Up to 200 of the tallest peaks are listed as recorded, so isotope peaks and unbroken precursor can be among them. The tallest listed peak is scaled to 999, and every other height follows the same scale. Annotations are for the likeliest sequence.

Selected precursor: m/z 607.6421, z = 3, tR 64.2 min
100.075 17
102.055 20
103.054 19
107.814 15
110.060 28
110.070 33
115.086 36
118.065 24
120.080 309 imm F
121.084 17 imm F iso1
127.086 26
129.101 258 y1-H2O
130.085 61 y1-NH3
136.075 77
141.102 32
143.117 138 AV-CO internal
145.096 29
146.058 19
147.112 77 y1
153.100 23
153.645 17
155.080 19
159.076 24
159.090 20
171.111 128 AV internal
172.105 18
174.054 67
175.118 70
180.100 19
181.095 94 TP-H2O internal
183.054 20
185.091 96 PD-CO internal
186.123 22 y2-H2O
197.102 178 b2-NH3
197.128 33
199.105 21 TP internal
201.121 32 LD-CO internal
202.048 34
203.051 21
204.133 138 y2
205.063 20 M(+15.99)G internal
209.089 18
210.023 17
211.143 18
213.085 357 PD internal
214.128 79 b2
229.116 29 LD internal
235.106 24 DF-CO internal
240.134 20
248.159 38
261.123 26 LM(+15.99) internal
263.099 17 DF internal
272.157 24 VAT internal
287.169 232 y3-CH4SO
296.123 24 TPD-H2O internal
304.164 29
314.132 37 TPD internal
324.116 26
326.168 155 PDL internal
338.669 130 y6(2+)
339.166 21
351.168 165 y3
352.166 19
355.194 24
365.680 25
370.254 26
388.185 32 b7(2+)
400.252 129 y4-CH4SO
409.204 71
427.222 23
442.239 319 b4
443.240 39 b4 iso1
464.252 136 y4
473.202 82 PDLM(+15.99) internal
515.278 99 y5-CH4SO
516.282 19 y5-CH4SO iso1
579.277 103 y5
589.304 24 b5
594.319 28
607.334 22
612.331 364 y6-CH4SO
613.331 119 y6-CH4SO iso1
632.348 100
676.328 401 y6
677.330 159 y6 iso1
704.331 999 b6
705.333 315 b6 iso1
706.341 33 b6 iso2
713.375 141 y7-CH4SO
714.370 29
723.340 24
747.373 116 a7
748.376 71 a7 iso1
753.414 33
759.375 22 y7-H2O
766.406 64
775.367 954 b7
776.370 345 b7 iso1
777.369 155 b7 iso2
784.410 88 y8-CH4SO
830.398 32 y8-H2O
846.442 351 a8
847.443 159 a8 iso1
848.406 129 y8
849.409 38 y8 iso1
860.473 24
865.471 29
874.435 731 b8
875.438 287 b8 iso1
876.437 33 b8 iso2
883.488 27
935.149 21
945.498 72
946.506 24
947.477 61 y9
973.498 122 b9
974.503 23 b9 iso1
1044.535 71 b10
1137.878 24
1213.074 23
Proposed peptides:
1. GRLDFDAVVATPDLM(+15.99)GK (99%)
Elemental formula: C79H129N21O26S; Precursor mass error: -5.1 ppm; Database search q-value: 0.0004; From protein: Large ribosomal subunit protein uL1 (rplA, P48950); Protein's organism: Streptomyces coelicolor; Precursor neutral mass: 1819.904 Da; Order taken from the database: G1-R2, L3-D4

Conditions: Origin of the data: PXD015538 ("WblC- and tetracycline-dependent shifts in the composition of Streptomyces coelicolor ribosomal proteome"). The sample originates from Streptomyces coelicolor A3(2). Sample conditions: strain: A3(2); material: 70S ribosome fraction; genotype: wblC deletion mutant; treatment: tetracycline; dose: 0.25 µg/ml; time: 2 h. Proteolysis was carried out with trypsin. The peptide ions were fragmented by HCD; the mass spectrometer was Q Exactive.